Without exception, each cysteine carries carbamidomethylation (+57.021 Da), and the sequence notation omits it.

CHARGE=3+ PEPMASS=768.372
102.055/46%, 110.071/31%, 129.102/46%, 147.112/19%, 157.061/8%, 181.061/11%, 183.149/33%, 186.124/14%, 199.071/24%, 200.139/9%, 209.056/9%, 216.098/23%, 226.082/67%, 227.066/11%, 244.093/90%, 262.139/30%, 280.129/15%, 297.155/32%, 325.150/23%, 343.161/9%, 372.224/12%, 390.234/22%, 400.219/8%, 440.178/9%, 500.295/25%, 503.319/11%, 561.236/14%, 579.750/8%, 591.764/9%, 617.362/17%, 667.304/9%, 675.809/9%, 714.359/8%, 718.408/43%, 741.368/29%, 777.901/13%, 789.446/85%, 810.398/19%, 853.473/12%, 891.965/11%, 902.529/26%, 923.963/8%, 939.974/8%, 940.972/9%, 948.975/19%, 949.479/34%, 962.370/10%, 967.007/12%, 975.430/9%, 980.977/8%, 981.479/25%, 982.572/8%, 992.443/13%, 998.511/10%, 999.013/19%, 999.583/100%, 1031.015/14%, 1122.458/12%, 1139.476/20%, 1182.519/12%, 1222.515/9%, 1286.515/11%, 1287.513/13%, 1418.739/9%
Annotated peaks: y1 +K = 147.112; y2 +D = 262.139; y3 +K = 390.234; y4 +L = 503.319; y5 +N = 617.362; y6 +T = 718.408; y7 +A = 789.446; y8 +L = 902.529; y9 +P = 999.583; y9++ = 500.295; y13++ = 741.368; y17++ = 980.977; b2 +EN = 244.093; b3 +V = 343.161; y1-H2O = 129.102; y3-H2O = 372.224; y17-CH4SO++ = 948.975; b2-H2O = 226.082; b2-NH3 = 227.066; b3-H2O = 325.150; b4-H2O = 440.178; b6-H2O = 667.304; b9-H2O = 992.443; b10-H2O = 1139.476; b11-H2O = 1286.515; a1 = 102.055; a2 = 216.098; internal LATN = 400.219; imm H = 110.071; y17-CH4SO++ iso1 = 949.479; b11-H2O iso1 = 1287.513
Call: ENVDNLHTSM(ox)M(ox)PLATNLKDK
Match confidence: 99%
Modifications: oxidation on M10 and oxidation on M11; Molecular formula: C95H159N27O35S2; Theoretical neutral mass: 2302.0933 Da; Bonds covered: 12 of 19; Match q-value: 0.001; Protein's organism: Mus musculus; Observed mass: 2302.094 Da

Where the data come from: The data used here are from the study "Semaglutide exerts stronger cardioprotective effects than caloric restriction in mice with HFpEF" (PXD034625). In terms of species, the sample is from Mus musculus. Experimental condition: material: blood plasma. The sample was digested using trypsin. Fragmentation type: HCD.